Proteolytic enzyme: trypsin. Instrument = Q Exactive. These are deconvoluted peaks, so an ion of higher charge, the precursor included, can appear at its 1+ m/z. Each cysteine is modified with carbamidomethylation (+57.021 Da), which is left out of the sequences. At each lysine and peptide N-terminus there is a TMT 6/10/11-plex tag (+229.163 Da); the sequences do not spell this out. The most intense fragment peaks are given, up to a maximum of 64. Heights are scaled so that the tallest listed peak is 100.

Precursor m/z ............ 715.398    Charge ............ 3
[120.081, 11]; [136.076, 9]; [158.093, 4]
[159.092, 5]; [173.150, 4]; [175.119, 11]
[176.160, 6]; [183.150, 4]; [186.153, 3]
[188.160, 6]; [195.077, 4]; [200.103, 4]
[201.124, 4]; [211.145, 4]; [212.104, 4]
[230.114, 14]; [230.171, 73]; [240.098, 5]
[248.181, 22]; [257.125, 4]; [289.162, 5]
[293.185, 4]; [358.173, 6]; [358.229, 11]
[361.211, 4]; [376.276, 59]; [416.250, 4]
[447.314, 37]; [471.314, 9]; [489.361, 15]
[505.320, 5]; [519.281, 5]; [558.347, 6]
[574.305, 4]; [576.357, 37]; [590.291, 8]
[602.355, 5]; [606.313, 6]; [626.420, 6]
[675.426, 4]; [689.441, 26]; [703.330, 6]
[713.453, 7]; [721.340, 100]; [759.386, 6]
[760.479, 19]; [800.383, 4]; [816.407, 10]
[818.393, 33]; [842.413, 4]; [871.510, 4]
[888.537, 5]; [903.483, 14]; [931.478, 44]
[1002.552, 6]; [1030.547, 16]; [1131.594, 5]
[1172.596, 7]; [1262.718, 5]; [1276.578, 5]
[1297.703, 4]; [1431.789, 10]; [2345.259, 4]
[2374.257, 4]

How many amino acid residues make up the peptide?
17 residues in total.

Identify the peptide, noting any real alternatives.
GASEGQGLGNAFLSHIK - 0.99

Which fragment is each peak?
120.081 -> imm F, 230.171 -> intact tag, 358.229 -> b2, 376.276 -> y1, 489.361 -> y2, 574.305 -> b4, 626.420 -> y3, 713.453 -> y4, 759.386 -> b6, 816.407 -> b7

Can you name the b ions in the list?
b2, b4, b6 and b7.

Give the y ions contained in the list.
y1, y2, y3 and y4.